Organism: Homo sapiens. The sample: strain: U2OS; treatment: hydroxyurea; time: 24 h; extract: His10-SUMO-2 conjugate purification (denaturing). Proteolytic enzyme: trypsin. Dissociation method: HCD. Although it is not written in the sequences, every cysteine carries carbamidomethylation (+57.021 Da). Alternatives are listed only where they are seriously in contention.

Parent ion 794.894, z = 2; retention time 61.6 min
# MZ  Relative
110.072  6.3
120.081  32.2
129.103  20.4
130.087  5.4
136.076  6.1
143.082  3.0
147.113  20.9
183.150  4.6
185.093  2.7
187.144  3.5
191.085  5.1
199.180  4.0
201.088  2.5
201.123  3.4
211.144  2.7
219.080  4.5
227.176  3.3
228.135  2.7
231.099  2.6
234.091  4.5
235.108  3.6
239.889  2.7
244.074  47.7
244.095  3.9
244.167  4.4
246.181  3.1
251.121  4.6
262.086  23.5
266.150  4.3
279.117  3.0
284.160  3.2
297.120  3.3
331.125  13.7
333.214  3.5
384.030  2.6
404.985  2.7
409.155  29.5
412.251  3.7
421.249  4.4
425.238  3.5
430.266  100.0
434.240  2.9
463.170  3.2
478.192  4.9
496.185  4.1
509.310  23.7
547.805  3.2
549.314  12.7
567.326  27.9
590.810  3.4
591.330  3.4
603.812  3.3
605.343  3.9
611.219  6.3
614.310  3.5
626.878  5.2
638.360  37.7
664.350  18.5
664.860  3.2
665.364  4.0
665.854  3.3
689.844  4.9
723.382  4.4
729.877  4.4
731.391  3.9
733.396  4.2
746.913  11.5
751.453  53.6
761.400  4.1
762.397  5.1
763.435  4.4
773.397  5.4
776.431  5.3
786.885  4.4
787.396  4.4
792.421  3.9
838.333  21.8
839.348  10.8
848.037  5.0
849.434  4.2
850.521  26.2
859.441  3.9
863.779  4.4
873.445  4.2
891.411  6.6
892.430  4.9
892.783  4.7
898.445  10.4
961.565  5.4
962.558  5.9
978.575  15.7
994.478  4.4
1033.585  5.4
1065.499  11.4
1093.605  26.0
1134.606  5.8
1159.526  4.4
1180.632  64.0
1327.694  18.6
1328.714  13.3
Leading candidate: [Carbamyl]-SMFSDQVLAHPSVK 99%
Molecular formula: C69H109N19O22S | Matched intensity: 70% | Source protein: Tuftelin-interacting protein 11 (TFIP11, Q9UBB9) | Position in protein: 688-701 | Measured neutral mass: 1587.773 Da | Order not shown by the fragments: none
Assignments: [(430.266, "y4"), (1180.632, "y11"), (751.453, "y7"), (244.074, "b2-H2O"), (638.360, "y6"), (120.081, "imm. F"), (409.155, "b3"), (567.326, "y5"), (850.521, "y8"), (1093.605, "y10"), (262.086, "b2"), (838.333, "b7"), (147.113, "y1"), (129.103, "y1-H2O"), (1327.694, "y12"), (664.350, "y12²⁺"), (978.575, "y9"), (331.125, "int. SDQ"), (549.314, "y5-H2O"), (110.072, "imm. H"), (611.219, "b5"), (130.087, "y1-NH3"), (961.565, "y9-NH3"), (478.192, "int. FSDQ"), (251.121, "int. MF-CO"), (234.091, "a2"), (1159.526, "b10"), (729.877, "y13²⁺"), (266.150, "int. PSV-H2O"), (496.185, "b4"), (244.095, "int. DQ"), (412.251, "y4-H2O"), (235.108, "int. FS"), (333.214, "y3"), (590.810, "y11²⁺"), (284.160, "int. PSV"), (246.181, "y2"), (279.117, "int. MF"), (185.093, "int. PS"), (228.135, "int. QV")]